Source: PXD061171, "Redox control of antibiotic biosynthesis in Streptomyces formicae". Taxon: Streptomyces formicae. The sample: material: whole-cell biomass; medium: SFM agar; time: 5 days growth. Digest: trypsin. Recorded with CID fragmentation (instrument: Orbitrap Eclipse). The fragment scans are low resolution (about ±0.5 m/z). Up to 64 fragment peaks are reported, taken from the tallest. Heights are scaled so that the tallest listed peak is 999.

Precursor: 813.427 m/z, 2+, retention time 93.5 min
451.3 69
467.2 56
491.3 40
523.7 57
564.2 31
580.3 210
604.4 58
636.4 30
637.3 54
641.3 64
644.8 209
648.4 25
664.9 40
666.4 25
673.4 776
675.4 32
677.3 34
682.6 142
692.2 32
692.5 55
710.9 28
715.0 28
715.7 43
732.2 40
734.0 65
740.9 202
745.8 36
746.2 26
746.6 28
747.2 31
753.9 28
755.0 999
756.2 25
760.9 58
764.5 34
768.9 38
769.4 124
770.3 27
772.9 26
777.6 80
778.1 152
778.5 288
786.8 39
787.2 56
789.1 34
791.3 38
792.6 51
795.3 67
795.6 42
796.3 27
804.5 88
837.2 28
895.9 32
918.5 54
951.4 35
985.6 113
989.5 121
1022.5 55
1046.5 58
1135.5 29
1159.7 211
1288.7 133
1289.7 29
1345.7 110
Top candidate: (tmtpro)-WIAENAGLEGYV 0.99
Matched intensity: 22%
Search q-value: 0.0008
Precursor neutral mass: 1624.839 Da
Termini: one end was not made by the enzyme
Peak identities: 467.2 = y4, 491.3 = b1, 580.3 = y5, 604.4 = b2, 637.3 = y6, 675.4 = b3, 918.5 = b5, 951.4 = y9, 989.5 = b6, 1022.5 = y10, 1046.5 = b7, 1135.5 = y11, 1159.7 = b8, 1288.7 = b9, 1289.7 = b9 M+1, 1345.7 = b10